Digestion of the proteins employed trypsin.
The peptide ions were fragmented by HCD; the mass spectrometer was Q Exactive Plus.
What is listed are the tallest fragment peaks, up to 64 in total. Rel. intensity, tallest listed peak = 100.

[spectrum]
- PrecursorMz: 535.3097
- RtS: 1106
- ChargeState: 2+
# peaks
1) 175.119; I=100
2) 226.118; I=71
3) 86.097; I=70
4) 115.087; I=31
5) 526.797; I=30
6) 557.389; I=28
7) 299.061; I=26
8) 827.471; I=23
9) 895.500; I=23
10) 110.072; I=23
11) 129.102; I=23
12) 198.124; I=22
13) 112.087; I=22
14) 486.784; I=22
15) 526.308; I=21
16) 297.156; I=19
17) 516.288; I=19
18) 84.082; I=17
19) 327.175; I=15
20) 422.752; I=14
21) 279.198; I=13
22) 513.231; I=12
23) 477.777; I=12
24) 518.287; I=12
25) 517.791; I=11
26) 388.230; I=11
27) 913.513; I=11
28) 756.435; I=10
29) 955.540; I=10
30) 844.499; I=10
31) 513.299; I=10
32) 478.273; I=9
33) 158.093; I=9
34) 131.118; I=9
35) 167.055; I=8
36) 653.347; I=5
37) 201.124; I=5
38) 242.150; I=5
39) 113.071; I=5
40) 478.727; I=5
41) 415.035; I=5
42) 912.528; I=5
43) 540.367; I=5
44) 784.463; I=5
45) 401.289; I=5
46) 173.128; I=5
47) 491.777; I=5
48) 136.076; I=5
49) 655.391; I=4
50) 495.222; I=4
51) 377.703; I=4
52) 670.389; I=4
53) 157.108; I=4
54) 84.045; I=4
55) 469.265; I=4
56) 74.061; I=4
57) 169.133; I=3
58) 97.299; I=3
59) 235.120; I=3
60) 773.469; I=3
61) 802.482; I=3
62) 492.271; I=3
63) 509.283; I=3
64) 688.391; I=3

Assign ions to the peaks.
175.119 is y1; 557.389 is y4; 279.198 is y4(2+); 773.469 is y6; 844.499 is y7; 422.752 is y7(2+); 486.784 is y8(2+); 226.118 is b2; 297.156 is b3; 513.231 is b5; 895.500 is b8; 157.108 is y1-18; 158.093 is y1-17; 540.367 is y4-17; 655.391 is y5-17; 756.435 is y6-17; 827.471 is y7-17; 955.540 is y8-17; 477.777 is y8-18(2+); 478.273 is y8-17(2+); 495.222 is b5-18; 198.124 is a2; 526.308 is precursor-18(2+); 526.797 is precursor-17(2+); 74.061 is Imm-T; 84.045 is Imm-Q-17; 86.097 is Imm-L/I; 112.087 is Imm-R-17

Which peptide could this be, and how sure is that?
  PQATDLIRR (0.98)

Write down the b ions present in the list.
b2, b3, b5 and b8.

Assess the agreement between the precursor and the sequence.
The calculated m/z comes out at 535.3093, for an error of +0.8 ppm.

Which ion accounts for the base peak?
The m/z 175.119 peak is y1, meaning the last residue (R), charge 1+.